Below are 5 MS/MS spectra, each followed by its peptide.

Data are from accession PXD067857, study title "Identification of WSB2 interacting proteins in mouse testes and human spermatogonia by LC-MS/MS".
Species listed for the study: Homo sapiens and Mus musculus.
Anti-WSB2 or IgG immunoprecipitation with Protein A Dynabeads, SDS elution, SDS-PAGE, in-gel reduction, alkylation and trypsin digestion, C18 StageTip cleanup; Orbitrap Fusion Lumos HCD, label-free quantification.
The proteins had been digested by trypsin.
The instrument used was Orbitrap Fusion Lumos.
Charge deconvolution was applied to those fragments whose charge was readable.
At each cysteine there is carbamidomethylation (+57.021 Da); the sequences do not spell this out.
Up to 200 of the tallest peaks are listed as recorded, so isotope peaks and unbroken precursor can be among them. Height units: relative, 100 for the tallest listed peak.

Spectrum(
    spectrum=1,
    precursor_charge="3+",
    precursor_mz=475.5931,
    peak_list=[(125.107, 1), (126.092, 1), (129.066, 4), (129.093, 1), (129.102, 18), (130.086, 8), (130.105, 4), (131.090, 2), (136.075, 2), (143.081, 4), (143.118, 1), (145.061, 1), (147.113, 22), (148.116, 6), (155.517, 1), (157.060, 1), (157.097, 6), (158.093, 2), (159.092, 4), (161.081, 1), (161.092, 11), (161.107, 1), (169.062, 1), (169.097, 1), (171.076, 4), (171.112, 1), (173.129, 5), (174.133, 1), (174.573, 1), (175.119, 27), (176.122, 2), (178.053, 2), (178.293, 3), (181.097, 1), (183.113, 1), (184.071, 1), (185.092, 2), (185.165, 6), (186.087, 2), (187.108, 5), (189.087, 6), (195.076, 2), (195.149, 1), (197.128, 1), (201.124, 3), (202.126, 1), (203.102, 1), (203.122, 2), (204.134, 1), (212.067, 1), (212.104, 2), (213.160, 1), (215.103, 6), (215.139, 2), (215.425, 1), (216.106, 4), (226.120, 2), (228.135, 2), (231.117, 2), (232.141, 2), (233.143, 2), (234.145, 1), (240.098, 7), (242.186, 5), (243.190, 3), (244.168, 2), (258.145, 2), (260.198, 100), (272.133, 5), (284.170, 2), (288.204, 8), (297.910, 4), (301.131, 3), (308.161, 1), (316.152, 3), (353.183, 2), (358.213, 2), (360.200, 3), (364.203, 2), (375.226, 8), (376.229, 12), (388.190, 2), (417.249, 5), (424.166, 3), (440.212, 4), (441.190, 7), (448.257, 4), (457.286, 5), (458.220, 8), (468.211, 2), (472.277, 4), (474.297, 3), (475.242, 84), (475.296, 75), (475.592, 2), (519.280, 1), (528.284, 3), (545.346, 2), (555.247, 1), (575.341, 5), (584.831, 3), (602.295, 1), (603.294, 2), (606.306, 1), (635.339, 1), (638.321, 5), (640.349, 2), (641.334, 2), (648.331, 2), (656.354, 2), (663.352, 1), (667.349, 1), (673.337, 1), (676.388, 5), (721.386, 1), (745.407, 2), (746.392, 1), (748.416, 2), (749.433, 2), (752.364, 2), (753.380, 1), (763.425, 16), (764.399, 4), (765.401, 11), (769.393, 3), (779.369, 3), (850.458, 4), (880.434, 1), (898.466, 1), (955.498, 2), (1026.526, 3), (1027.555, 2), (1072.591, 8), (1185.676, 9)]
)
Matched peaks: 175.119 y_1 +R, 288.204 y_2 +L, 417.249 y_3 +E, 545.346 y_4 +K, 472.277 y_7++ +RQN, 1072.591 y_8 +E, 1185.676 y_9 +L, 240.098 b_2 +(pyro)-QQ, 353.183 b_3 +L, 638.321 b_5 +ER, 880.434 b_7 +QN, 158.093 y_1-NH3, 528.284 y_8-NH3++, 584.831 y_9-NH3++, 212.104 a_2, 475.592 precursor+++, 176.122 y_1 isotope
Top candidate: (pyro)-QQLERQNKELR
Reliability: high, 99%
Other possibilities: none in contention
Modifications: cyclisation to pyroglutamate on the N-terminus
Measured neutral mass: 1423.757 Da

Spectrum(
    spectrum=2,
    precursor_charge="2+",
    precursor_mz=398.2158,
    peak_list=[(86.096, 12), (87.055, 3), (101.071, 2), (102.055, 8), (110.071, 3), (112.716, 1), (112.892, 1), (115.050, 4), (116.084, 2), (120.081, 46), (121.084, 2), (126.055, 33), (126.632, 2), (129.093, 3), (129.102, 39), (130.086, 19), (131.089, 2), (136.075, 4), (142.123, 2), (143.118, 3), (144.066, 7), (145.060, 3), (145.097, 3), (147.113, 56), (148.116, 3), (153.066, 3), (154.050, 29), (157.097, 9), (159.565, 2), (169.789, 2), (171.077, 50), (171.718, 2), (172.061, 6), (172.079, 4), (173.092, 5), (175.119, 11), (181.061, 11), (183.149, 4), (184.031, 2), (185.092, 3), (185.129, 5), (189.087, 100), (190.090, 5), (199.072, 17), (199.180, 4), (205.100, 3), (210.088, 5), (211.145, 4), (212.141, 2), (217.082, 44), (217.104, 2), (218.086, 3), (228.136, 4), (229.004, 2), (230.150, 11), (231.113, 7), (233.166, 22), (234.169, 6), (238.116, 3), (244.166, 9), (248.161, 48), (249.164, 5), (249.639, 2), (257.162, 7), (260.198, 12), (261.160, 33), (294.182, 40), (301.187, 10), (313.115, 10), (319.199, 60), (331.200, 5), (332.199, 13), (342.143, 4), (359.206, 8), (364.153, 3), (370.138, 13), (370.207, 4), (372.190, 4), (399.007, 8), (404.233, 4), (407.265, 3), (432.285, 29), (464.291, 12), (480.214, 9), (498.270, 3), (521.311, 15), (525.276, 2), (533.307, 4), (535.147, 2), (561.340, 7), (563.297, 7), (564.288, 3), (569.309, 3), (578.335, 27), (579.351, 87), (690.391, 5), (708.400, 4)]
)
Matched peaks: 147.113 y_1 +K, 248.161 y_2 +T, 319.199 y_3 +A, 432.285 y_4 +L, 579.351 y_5 +F, 708.400 y_6 +E, 217.082 b_2 +SE, 364.153 b_3 +F, 129.102 y_1-H2O, 130.086 y_1-NH3, 230.150 y_2-H2O, 301.187 y_3-H2O, 561.340 y_5-H2O, 690.391 y_6-H2O, 199.072 b_2-H2O, 189.087 a_2, 145.097 int. AT-CO, 173.092 int. AT, 185.129 int. LA, 233.166 int. FL-CO, 261.160 int. FL, 332.199 int. FLA, 86.096 immonium L/I, 102.055 immonium E, 120.081 immonium F, 121.084 immonium F isotope, 131.089 y_1-NH3 isotope, 148.116 y_1 isotope, 190.090 a_2 isotope, 218.086 b_2 isotope, 234.169 int. FL-CO isotope, 249.164 y_2 isotope
Top candidate: SEFLATK
Reliability: high, 99%
Other possibilities: none in contention
Modifications: none
Measured neutral mass: 794.417 Da

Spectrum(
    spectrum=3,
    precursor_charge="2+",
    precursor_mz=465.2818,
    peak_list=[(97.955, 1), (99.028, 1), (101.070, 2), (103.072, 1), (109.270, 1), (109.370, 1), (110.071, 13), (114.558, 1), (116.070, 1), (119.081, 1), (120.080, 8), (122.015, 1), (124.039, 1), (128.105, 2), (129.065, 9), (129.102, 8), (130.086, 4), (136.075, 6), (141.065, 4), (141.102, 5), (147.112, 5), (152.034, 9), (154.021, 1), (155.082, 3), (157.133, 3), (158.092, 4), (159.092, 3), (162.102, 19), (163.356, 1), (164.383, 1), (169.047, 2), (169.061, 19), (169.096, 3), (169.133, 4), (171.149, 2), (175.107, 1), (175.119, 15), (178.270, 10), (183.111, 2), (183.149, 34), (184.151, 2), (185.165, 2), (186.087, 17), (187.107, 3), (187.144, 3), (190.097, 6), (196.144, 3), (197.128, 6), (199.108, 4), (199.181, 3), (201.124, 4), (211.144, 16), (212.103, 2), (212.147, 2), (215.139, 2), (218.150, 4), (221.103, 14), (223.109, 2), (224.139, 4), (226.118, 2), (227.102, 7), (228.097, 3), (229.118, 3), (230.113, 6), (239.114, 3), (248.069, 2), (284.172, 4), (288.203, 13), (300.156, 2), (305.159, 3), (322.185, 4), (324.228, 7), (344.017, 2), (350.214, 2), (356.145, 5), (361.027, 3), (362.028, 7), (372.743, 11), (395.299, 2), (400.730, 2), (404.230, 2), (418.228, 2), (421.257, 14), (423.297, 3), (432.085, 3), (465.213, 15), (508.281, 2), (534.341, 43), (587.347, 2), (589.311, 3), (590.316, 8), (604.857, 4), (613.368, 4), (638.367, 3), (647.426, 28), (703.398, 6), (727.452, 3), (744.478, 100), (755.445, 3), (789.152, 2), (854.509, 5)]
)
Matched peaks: 175.119 y_1 +R, 322.185 y_2 +F, 421.257 y_3 +V, 534.341 y_4 +L, 647.426 y_5 +L, 744.478 y_6 +P, 372.743 y_6++, 186.087 b_2 +GQ, 755.445 b_7, 305.159 y_2-NH3, 404.230 y_3-NH3, 727.452 y_6-NH3, 169.061 b_2-NH3, 158.092 a_2, 183.149 int. PL-CO, 211.144 int. PL, 226.118 int. QP, 324.228 int. PLL, 423.297 int. PLLV, 101.070 immonium Q, 120.080 immonium F, 184.151 int. PL-CO isotope, 212.147 int. PL isotope
Top candidate: GQPLLVFR
Reliability: high, 99%
Other possibilities: none in contention
Modifications: none
Measured neutral mass: 928.549 Da

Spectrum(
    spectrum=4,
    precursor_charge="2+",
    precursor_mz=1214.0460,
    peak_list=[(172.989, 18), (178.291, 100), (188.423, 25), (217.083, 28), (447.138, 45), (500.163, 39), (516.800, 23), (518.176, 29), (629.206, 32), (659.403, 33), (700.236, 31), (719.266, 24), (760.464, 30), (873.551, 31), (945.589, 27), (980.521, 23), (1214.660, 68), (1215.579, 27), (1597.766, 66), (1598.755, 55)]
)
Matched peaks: 659.403 y_6, 760.464 y_7 +T, 873.551 y_8 +L, 217.083 b_2 +TD, 447.138 b_4 +DD, 518.176 b_5 +A, 500.163 b_5-H2O, 629.206 b_6-H2O, 700.236 b_7-H2O
Top candidate: TDDDAEAICSMCNALTTAQIVK
Reliability: fairly high, 90%
Other possibilities: none in contention
Modifications: only the fixed ones
Measured neutral mass: 2426.077 Da

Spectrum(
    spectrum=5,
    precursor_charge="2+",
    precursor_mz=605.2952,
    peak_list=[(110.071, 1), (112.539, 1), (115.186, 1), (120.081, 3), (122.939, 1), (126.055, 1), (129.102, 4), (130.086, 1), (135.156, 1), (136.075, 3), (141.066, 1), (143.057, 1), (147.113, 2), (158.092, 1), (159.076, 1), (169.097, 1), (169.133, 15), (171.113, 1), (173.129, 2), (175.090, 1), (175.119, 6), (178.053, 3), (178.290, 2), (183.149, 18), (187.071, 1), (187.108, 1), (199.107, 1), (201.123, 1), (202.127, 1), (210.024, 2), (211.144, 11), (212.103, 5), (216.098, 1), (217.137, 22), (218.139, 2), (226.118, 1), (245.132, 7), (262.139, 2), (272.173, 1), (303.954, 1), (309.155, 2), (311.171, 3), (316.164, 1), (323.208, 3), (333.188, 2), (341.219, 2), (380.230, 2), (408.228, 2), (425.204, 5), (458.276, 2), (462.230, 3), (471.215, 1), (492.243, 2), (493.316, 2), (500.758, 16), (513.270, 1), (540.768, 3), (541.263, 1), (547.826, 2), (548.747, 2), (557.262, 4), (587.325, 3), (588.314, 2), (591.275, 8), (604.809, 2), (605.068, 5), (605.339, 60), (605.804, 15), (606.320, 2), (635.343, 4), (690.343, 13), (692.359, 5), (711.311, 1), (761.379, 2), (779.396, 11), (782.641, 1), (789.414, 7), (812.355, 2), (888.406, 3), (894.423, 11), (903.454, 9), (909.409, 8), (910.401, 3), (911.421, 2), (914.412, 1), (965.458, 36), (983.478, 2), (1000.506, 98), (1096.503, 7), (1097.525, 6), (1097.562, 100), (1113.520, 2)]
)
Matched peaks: 147.113 y_1 +K, 262.139 y_2 +D, 425.204 y_3 +Y, 635.343 y_5 +PI, 692.359 y_6 +G, 779.396 y_7 +S, 894.423 y_8 +D, 965.458 y_9 +A, 1096.503 y_10 +M, 548.747 y_10++, 245.132 b_2 +IM, 316.164 b_3 +A, 129.102 y_1-H2O, 130.086 y_1-NH3, 761.379 y_7-H2O, 217.137 a_2, 136.075 immonium Y, 218.139 a_2 isotope
Top candidate: IMADSGPIYDK
Reliability: high, 99%
Other possibilities: none in contention
Modifications: none
Measured neutral mass: 1208.576 Da